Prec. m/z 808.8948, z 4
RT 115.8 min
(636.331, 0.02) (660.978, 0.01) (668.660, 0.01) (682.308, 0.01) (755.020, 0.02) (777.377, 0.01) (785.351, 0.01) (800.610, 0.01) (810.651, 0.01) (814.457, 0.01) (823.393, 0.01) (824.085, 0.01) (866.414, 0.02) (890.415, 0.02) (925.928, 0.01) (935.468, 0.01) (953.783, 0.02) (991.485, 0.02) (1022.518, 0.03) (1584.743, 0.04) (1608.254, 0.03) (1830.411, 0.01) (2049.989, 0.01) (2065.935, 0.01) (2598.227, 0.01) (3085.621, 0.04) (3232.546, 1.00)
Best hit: M[Oxidation]LLNDFLNDQNRDKNSIYSGLEAFGDVK, probability 60%
Neutral mass: 3231.550 Da
Fragment assignments:
  636.33 y6
  935.47 y9
  1022.52 y10
  953.78 y25^3
  991.49 y26^3
  823.39 b21^3
  866.41 b22^3
  3232.55 p

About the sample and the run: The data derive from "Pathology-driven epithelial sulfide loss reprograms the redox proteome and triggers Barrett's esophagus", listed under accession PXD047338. Taxonomy: Homo sapiens. Digestion protease: trypsin. The data come from timsTOF Pro 2.